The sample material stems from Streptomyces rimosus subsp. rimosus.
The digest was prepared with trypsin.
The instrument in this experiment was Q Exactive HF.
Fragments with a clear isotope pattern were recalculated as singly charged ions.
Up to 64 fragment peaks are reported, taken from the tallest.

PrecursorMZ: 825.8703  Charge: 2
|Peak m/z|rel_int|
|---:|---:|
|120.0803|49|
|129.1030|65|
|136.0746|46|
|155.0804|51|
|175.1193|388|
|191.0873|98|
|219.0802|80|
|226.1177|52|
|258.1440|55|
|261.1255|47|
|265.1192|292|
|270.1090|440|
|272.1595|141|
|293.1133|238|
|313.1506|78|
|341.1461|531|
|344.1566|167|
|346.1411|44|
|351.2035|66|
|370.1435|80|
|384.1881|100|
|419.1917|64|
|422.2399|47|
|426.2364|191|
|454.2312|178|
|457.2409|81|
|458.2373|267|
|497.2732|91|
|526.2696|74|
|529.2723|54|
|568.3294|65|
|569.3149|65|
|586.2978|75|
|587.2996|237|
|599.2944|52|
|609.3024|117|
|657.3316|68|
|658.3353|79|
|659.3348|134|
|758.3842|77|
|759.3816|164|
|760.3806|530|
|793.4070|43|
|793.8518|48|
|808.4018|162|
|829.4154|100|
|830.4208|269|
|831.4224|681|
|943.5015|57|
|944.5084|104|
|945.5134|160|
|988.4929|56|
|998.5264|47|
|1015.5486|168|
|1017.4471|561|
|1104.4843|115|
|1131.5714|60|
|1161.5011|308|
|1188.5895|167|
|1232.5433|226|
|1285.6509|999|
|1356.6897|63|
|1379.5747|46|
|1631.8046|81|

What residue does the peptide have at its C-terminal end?
R, arginine.

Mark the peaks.
y1 +R	175.1193
y6	760.3806
y8 +PC(cam)	1017.4471
y9 +S	1104.4843
y10 +G	1161.5011
y11 +A	1232.5433
y12 +M(ox)	1379.5747
b3 +TGI	272.1595
b4 +M(ox)	419.1917
b5-CH4SO	426.2364
AGSP internal	313.1506

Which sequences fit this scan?
TGIM(ox)AGSPC(cam)PEEVMR [0.99]

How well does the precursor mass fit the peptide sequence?
The theoretical value, m/z 825.8679, yields a relative error of +3.0 ppm.